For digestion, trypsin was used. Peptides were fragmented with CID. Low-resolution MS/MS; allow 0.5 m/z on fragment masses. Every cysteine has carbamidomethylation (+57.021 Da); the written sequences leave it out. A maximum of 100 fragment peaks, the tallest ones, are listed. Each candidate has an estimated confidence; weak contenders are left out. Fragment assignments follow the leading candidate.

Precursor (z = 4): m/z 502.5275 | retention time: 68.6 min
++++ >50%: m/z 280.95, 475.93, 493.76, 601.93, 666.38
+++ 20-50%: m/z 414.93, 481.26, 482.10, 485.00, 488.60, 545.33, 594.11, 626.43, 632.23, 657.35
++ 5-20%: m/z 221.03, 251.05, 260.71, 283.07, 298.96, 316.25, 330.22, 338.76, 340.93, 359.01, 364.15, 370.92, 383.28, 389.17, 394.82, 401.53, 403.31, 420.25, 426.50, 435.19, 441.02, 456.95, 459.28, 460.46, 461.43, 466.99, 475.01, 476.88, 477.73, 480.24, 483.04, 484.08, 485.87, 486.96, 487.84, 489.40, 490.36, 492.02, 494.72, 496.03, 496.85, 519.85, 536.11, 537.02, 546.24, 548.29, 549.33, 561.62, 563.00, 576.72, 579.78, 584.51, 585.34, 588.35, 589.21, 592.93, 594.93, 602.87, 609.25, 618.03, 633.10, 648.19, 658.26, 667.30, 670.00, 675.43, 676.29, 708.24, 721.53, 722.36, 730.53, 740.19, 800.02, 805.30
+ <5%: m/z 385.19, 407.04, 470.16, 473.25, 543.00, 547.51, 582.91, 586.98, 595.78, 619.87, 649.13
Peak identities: y4+ 480.24 | y5+ 609.25 | y9++ 545.33 | y10++ 601.93 | y11++ 666.38 | y12++ 730.53 | y16+++ 632.23 | b5+ 548.29 | b6++ 338.76 | b7++ 403.31
Sequences that fit:
  LLHIAQELLHTEEAYVK | almost certain
Mods: none | Calculated monoisotopic mass: 2006.0837 Da | Explained intensity: 18% | Neutral mass: 2006.081 Da | Residues the ladder does not order: L2-A5, L9-E12, A14-K17